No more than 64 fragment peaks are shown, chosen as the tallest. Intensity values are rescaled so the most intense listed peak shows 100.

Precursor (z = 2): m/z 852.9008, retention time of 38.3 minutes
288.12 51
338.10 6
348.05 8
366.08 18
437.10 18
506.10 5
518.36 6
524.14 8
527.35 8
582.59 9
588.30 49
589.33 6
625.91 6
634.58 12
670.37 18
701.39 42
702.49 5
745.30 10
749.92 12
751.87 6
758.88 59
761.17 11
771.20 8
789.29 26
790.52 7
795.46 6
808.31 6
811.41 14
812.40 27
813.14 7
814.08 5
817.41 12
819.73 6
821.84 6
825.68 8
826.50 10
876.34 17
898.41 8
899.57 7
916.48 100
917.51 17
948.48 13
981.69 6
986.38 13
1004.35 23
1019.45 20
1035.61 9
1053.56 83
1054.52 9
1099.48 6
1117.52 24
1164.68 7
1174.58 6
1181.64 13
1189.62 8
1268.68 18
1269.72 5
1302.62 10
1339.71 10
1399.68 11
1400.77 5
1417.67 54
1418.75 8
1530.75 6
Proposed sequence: (fo)-SSYASQHSQLGQDLR, favoured; or S(fo)SYASQHSQLGQDLR, outside chance
The peaks do not settle the modification site.
Observed mass: 1703.787 Da
Matched peaks (best match):
  288.12 y2
  588.30 y5
  701.39 y6
  916.48 y8
  1053.56 y9
  527.35 y9 2+
  1181.64 y10
  1268.68 y11
  1339.71 y12
  670.37 y12 2+
  751.87 y13 2+
  795.46 y14 2+
  366.08 b3
  437.10 b4
  524.14 b5
  789.29 b7
  876.34 b8
  1004.35 b9
  1117.52 b10
  1174.58 b11
  1302.62 b12
  1417.67 b13
  1530.75 b14
  811.41 y7-H2O
  812.40 y7-NH3
  898.41 y8-H2O
  1035.61 y9-H2O
  518.36 y9-H2O 2+
  1164.68 y10-NH3
  625.91 y11-H2O 2+
  348.05 b3-H2O
  506.10 b5-H2O
  771.20 b7-H2O
  986.38 b9-H2O
  1099.48 b10-H2O
  338.10 a3
  589.33 y5 iso1
  702.49 y6 iso1
  917.51 y8 iso1
  1054.52 y9 iso1
  1269.72 y11 iso1
  1418.75 b13 iso1

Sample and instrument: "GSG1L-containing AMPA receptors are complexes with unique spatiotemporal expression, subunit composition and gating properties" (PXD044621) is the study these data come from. Sample species: Rattus norvegicus. The study characterises AMPA receptor complexes containing the auxiliary subunit GSG1L in rat brain. GSG1L-containing complexes were affinity purified from solubilized brain membranes of wild-type rats with three anti-GSG1L antibodies, with GSG1L knockout brain as negative control, and co-purified proteins were quantified by LC-MS/MS. Cleavage enzyme: trypsin. Spectra were acquired on LTQ Orbitrap Elite. Fragments were measured at unit resolution, so match them within 0.5 m/z.